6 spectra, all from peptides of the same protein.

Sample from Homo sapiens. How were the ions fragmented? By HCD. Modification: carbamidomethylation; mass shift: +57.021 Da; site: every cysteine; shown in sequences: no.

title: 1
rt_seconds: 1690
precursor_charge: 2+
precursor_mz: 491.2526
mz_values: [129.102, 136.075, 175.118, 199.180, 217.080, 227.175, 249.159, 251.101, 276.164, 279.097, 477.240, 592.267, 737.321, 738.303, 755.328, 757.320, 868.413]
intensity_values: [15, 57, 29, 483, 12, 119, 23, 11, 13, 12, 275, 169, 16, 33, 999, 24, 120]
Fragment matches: y6 755.33 | a2 199.18 | y4 477.24 | y5 592.27 | y7 868.41 | b2 227.18 | immonium Y 136.08 | y6-NH3 738.30 | y1 175.12 | y6-H2O 737.32 | y2 276.16 | internal YD 279.10 | internal YD-CO 251.10
Best candidate: IIYDSNTR
Confidence: 99%
Other contenders: none

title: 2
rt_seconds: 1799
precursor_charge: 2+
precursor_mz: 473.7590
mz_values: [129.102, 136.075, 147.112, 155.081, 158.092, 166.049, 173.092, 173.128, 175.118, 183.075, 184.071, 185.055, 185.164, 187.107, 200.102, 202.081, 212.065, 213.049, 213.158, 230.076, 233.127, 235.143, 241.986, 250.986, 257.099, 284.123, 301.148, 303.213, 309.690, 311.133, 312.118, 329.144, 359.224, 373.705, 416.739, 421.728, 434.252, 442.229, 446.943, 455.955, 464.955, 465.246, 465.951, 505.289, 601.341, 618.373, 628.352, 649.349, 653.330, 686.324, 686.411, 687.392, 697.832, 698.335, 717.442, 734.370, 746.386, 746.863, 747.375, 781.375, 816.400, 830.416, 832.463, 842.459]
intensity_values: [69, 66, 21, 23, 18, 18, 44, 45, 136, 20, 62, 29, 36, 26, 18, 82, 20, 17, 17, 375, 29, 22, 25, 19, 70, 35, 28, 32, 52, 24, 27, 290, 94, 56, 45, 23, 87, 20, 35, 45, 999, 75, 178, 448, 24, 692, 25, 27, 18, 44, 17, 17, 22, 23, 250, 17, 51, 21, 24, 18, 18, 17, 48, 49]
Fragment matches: y5 618.37 | y4 505.29 | b2 230.08 | b3 329.14 | y6 717.44 | y1 175.12 | y6²⁺ 359.22 | y3 434.25 | a2 202.08 | prec-NH3²⁺ 465.25 | y5²⁺ 309.69 | y7 832.46 | y7²⁺ 416.74 | internal VL-CO 185.16 | y2 303.21 | a3 301.15 | b3-NH3 312.12 | b3-H2O 311.13 | y5-NH3 601.34 | b4 442.23 | b2-H2O 212.07 | y1-NH3 158.09 | internal VL 213.16 | b2-NH3 213.05
Best candidate: NDVLAMKR
Confidence: 99%
Other contenders: none

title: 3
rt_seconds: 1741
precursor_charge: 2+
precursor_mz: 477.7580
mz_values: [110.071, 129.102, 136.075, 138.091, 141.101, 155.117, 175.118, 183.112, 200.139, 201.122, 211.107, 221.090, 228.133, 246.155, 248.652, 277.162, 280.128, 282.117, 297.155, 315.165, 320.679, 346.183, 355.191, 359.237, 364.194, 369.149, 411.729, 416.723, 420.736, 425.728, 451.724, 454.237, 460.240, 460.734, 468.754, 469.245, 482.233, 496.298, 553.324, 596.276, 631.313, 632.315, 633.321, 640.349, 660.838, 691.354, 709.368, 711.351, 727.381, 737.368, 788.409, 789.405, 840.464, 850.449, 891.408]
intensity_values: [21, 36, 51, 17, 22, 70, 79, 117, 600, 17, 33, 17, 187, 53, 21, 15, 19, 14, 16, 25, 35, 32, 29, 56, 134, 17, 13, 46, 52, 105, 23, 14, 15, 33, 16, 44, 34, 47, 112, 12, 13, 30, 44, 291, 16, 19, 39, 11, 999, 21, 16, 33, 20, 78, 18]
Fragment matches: y7 727.38 | a2 200.14 | y6 640.35 | b2 228.13 | y7²⁺ 364.19 | internal LS-H2O 183.11 | y5 553.32 | y1 175.12 | y3 359.24 | y2 246.16 | y8²⁺ 420.74 | y4 496.30 | prec-NH3²⁺ 469.25 | y6²⁺ 320.68 | b2-NH3 211.11 | b3 315.17 | immonium H 110.07 | y4²⁺ 248.65 | y8 840.46 | b7-H2O 691.35 | internal SSGH 369.15 | internal LS 201.12 | prec-H2O²⁺ 468.75 | b3-H2O 297.16 | y5²⁺ 277.16 | internal SGH 282.12 | y8-H2O²⁺ 411.73 | b6 596.28
Best candidate: NLSSGHIAR
Confidence: 99%
Other contenders: none

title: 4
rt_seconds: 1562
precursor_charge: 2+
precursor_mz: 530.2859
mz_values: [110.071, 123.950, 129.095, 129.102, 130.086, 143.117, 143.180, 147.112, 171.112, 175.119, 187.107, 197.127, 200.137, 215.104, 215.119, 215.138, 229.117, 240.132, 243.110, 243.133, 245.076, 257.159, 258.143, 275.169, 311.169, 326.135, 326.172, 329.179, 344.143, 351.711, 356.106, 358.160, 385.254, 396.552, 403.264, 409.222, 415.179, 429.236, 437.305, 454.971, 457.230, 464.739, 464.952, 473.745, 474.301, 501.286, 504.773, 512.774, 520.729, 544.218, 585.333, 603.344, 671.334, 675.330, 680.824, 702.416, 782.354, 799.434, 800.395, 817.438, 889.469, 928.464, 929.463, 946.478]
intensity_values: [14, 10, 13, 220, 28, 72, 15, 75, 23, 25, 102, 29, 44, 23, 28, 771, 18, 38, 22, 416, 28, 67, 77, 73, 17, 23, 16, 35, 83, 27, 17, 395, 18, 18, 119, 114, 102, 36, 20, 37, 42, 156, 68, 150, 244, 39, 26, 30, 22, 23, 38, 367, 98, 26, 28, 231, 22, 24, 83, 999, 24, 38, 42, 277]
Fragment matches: y7 817.44 | a2 215.14 | b2 243.13 | b3 358.16 | y5 603.34 | y8 946.48 | y4 474.30 | y6 702.42 | y1-H2O 129.10 | y8-H2O²⁺ 464.74 | y8²⁺ 473.75 | y3 403.26 | y7²⁺ 409.22 | internal DV-CO 187.11 | internal DVEA 415.18 | internal EDV 344.14 | y2-NH3 258.14 | y1 147.11 | y2 275.17 | y2-H2O 257.16 | internal AK 200.14 | y8-H2O 13C 929.46 | b4 457.23 | y5-H2O 585.33 | y8-H2O 928.46 | a4 429.24 | internal EAK 329.18 | y1-NH3 130.09 | internal ED 245.08 | y6²⁺ 351.71 | y7-H2O 799.43 | internal EDV-H2O 326.14 | internal DV 215.10 | y3-H2O 385.25 | internal VE 229.12 | internal EAK-H2O 311.17
Best candidate: LEDVEAKQK
Confidence: 99%
Other contenders: none

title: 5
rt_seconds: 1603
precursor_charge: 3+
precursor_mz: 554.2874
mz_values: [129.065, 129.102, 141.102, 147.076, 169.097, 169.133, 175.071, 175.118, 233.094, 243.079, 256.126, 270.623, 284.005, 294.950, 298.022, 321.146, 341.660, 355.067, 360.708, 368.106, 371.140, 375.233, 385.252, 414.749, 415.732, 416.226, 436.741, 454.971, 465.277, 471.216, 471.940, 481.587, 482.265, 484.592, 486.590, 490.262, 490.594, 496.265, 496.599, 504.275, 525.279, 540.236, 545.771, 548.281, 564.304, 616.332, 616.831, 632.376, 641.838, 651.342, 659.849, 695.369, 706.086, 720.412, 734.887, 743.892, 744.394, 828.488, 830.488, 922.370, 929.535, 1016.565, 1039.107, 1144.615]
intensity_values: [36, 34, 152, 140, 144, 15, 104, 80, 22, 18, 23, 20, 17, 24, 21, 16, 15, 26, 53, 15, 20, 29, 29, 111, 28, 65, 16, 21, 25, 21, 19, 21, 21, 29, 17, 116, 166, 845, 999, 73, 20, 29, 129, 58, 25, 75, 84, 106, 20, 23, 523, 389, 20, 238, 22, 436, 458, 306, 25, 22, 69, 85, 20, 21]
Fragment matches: y14³⁺ 13C 496.60 | y14³⁺ 496.27 | y12²⁺ 659.85 | y14²⁺ 13C 744.39 | y14²⁺ 743.89 | y13²⁺ 695.37 | y7 828.49 | a2 147.08 | y7²⁺ 414.75 | y5 632.38 | b2 175.07 | y9 1016.57 | y11²⁺ 13C 616.83 | y1 175.12 | y11²⁺ 616.33 | y4 504.28 | y8 929.54 | prec-H2O³⁺ 548.28 | y3 375.23 | y8²⁺ 465.28 | y10-NH3²⁺ 564.30 | internal SPA 256.13 | y12-NH3²⁺ 651.34 | y14-H2O²⁺ 734.89 | internal PASSQ 471.22 | y10 1144.62 | y15³⁺ 525.28
Best candidate: SSPASSQSTPVKETVR
Confidence: 99%
Other contenders: none

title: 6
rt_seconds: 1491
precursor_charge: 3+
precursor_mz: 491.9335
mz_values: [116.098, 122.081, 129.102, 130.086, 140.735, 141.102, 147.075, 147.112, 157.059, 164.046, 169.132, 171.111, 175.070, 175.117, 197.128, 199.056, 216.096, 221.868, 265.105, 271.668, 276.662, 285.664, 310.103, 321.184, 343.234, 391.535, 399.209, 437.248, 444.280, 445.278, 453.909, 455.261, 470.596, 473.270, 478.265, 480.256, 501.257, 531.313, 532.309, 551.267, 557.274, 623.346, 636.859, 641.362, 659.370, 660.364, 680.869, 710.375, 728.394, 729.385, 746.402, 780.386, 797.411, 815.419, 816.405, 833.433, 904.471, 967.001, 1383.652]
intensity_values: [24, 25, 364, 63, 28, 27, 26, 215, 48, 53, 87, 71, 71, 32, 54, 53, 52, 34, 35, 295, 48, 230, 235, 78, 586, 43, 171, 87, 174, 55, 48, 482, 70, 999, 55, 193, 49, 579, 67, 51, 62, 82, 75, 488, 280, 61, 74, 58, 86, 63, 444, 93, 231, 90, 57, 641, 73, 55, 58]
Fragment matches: b5 473.27 | y8 833.43 | y3 343.23 | y5 531.31 | b7 641.36 | b5-H2O 455.26 | y7 746.40 | y1-H2O 129.10 | y6 659.37 | b9-H2O 797.41 | b6²⁺ 285.66 | y1 147.11 | y4 444.28 | b9-H2O²⁺ 399.21 | b9 815.42 | internal PV-CO 169.13 | b8 728.39 | b7-H2O 623.35 | b7²⁺ 321.18 | y9 904.47 | internal VA 171.11 | internal SS 175.07 | y1-NH3 130.09 | b12-H2O²⁺ 557.27 | b8-H2O 710.38 | y8-NH3 816.41 | a5 445.28 | internal PV 197.13 | internal SQ 216.10 | b6-H2O²⁺ 276.66 | internal SS-H2O 157.06 | b3-H2O²⁺ 141.10 | internal SS-CO 147.08
Best candidate: KVASSPASSQSTPVK
Confidence: 99%
Other contenders: none

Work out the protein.
MORC family CW-type zinc finger protein 1 (MORC1, Q86VD1).

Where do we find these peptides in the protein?
LEDVEAKQK (329-337), NDVLAMKR (759-766), NLSSGHIAR (785-793), KVASSPASSQSTPVK (801-815), SSPASSQSTPVKETVR (804-819), IIYDSNTR (888-895).

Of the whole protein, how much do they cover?
5% coverage, from 53 of 984 residues.